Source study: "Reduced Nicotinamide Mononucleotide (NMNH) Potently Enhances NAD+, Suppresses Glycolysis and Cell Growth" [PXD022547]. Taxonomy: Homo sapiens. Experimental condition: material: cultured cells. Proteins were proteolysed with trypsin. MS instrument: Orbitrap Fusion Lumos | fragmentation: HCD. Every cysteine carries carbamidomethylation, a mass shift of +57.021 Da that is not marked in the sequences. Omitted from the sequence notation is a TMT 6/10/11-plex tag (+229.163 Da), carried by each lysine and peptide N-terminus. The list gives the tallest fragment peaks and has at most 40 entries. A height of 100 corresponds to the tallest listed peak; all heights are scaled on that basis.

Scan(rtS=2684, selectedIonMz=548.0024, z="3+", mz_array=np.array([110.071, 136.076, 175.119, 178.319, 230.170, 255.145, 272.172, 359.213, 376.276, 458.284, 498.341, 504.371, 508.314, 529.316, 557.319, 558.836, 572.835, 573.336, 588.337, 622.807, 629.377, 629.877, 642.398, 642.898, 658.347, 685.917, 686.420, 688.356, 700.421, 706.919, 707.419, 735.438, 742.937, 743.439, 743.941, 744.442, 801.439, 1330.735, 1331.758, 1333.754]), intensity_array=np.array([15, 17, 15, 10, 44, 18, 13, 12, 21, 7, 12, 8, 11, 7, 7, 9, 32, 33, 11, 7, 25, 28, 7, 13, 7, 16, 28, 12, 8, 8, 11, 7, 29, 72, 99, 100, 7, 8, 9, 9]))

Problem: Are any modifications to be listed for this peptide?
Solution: None to report.

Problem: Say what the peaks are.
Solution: y1+ +R (175.119); y2+ +P (272.172); y4+ +LL (498.341); y9++ (642.398); b1+ +E (359.213); b2+ +V (458.284); b3+ +A (529.316); b5++ +EK (508.314); b6++ +E (572.835); b7++ +L (629.377); b8++ +L (685.917); y2-NH3+ (255.145); intact tag (230.170); b6++ iso1 (573.336); b7++ iso1 (629.877)

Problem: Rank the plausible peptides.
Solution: EVAEKELLPR (very strong)

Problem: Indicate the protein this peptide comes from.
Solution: PH-interacting protein (PHIP, Q8WWQ0), residues 38 to 47.

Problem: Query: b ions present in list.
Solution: b1, b2, b3, b5, b6, b7 and b8.

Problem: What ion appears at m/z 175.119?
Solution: Peak at m/z 175.119, assigned y1+: the last residue (R), charge 1+.